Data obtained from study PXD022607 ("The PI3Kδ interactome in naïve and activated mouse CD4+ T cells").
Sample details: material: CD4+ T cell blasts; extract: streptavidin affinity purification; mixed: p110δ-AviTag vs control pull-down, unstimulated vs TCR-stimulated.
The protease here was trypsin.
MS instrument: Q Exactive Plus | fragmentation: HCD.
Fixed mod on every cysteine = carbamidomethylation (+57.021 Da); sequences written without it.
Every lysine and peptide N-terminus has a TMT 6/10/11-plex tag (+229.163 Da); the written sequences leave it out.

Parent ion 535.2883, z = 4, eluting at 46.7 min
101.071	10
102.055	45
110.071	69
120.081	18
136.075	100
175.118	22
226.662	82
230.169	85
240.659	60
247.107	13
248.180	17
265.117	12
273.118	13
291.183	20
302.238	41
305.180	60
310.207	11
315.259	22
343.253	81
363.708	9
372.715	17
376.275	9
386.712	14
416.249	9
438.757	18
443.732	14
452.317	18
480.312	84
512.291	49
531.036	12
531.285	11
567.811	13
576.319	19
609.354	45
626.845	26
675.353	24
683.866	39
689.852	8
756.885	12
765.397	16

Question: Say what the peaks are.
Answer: 175.118 is y1 +R, 310.207 is y3++ +KS, 438.757 is y5++ +QE, 512.291 is y6++ +F, 576.319 is y7++ +Q, 626.845 is y8++ +T, 683.866 is y9++ +N, 765.397 is y10++ +Y, 343.253 is b1 +L, 480.312 is b2 +H, 240.659 is b2++, 609.354 is b3 +E, 305.180 is b3++, 386.712 is b4++ +Y, 443.732 is b5++ +N, 567.811 is y7-NH3++, 675.353 is y9-NH3++, 756.885 is y10-NH3++, 315.259 is a1, 452.317 is a2, 531.036 is parent-NH3++++, 101.071 is imm. Q, 102.055 is imm. E, 110.071 is imm. H, 120.081 is imm. F, 136.075 is imm. Y, 230.169 is whole tag, 531.285 is parent-NH3++++ 13C

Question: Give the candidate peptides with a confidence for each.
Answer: LHEYNTQFQEKSR, probability 0.99

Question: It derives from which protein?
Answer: Phosphatidylinositol 3-kinase regulatory subunit alpha (Pik3r1, P26450), residues 449 to 461.